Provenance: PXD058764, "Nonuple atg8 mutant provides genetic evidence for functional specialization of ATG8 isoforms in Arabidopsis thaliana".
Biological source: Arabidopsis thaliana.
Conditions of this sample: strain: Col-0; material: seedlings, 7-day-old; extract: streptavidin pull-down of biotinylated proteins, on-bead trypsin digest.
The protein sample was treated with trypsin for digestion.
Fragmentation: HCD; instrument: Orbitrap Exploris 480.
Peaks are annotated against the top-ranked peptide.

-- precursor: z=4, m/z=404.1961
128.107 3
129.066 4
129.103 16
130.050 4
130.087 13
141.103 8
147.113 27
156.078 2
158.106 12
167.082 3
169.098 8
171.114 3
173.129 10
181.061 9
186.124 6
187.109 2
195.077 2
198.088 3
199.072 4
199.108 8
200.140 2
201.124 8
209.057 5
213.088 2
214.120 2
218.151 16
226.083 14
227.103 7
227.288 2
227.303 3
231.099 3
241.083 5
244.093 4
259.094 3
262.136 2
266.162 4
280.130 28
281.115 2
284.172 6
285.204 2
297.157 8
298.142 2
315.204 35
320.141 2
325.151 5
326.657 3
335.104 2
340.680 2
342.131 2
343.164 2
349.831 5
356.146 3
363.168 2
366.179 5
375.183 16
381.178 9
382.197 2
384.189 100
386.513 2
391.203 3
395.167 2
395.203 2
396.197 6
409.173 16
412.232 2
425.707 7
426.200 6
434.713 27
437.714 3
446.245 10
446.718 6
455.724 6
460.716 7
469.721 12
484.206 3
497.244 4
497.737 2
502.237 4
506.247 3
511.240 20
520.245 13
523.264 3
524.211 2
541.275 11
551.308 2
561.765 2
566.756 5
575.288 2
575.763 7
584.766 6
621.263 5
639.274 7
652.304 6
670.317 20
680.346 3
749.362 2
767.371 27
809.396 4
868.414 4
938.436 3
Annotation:
147.113 y1
218.151 y2
315.204 y3
158.106 y3++
446.245 y4
575.288 y5
285.204 b2
551.308 b4
680.346 b5
340.680 b5++
809.396 b6
938.436 b7
469.721 b7++
520.245 b8++
584.766 b9++
129.103 y1-H2O
130.087 y1-NH3
200.140 y2-H2O
201.124 y2-NH3
396.197 b6-H2O++
460.716 b7-H2O++
511.240 b8-H2O++
575.763 b9-H2O++
395.203 internal KHE
Sequence: RKHEEEETEMPAK (confidence 0.99)
Modified residues: none
Theoretical neutral mass: 1612.7515 Da
Mass error: +2.3 ppm
Bonds covered: 10 of 12
Order not fixed by the main ion series: R1-K2, H3-E4